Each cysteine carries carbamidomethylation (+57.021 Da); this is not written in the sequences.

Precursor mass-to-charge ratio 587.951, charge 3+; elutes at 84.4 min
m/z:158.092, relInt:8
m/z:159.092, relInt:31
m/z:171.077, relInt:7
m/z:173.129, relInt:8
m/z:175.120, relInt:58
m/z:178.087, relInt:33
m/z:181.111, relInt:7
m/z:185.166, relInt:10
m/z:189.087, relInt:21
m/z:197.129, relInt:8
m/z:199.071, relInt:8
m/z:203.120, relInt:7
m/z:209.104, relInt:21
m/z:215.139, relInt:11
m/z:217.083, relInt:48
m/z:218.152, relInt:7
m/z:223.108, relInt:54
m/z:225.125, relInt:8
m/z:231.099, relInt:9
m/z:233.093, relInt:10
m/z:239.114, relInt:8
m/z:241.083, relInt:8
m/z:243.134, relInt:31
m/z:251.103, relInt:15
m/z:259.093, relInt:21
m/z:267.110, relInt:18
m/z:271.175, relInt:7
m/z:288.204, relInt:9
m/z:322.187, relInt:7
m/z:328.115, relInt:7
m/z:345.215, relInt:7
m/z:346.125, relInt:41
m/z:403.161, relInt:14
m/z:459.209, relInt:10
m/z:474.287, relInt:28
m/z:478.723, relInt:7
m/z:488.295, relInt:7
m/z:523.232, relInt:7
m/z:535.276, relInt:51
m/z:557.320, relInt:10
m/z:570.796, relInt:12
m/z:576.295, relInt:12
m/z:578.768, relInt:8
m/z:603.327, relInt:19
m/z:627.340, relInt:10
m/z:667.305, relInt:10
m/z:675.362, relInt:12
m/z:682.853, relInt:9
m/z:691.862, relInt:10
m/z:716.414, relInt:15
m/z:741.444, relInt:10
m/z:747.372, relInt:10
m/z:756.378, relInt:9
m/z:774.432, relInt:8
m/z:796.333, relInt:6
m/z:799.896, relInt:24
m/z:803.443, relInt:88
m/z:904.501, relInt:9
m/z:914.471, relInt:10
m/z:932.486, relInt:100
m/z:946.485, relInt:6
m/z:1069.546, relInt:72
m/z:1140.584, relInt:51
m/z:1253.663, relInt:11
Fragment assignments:
175.12	y1 +R
288.20	y2 +I
474.29	y3 +W
603.33	y4 +E
716.41	y5 +L
803.44	y6 +S
932.49	y7 +E
1069.55	y8 +H
535.28	y8++
1140.58	y9 +A
570.80	y9++
1253.66	y10 +L
627.34	y10++
691.86	y11++ +E
756.38	y12++ +E
799.90	y13++ +S
251.10	b2 +YS
158.09	y1-NH3
271.18	y2-NH3
914.47	y7-H2O
682.85	y11-H2O++
747.37	y12-H2O++
233.09	b2-H2O
223.11	a2
181.11	AH-CO internal
189.09	SE-CO internal
199.07	SE-H2O internal
209.10	AH internal
215.14	EL-CO internal
217.08	SE internal
225.13	EL-H2O internal
231.10	EE-CO internal
239.11	HE-CO internal
241.08	EE-H2O internal
243.13	EL internal
259.09	EE internal
267.11	HE internal
322.19	LAH internal
328.12	SEE-H2O internal
346.13	SEE internal
459.21	SEEL internal
159.09	immonium W
Sequence: YSEELAHESLEWIR
Conf.: highly likely, 90%
PTMs: none | Formula: C79H116N20O26 | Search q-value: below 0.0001 | Protein match: Transgelin (732906, Q1HQ70) | Protein's organism: Bombyx mori | Observed mass: 1760.831 Da | Order not shown by the fragments: none

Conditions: Species sampled: Bombyx mori. Experimental condition: material: whole animal; time: pupa, day 3 post-pupation; stage: pupa. Digestion: trypsin. Instrument: Orbitrap Exploris 480; fragmentation: HCD.